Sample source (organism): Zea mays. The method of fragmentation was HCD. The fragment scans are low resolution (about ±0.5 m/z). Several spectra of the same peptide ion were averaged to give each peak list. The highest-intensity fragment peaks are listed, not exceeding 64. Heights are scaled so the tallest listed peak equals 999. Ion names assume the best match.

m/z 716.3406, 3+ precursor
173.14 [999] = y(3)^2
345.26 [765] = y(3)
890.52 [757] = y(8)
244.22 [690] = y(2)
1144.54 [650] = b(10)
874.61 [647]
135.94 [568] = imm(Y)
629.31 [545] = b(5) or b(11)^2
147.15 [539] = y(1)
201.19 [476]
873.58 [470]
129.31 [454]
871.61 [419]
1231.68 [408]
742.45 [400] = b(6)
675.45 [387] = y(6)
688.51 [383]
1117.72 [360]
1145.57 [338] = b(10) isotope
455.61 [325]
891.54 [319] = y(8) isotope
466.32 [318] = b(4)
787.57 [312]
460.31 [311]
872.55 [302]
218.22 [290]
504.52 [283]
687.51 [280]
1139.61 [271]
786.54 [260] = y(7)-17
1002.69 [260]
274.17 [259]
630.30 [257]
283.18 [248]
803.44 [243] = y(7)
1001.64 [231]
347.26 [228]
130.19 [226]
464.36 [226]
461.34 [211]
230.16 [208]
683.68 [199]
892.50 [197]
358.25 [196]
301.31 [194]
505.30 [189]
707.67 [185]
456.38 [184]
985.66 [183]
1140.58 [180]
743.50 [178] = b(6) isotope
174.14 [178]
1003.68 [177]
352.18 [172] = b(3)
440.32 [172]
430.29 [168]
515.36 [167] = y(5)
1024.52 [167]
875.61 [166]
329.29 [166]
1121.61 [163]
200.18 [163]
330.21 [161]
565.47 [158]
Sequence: DVHNYLETGDISQC[Carbamidomethyl]AVTPK
Certainty: 99%
Modified residues: carbamidomethylation on C14; Calculated mass: 2146.0001 Da; Explained intensity: 41%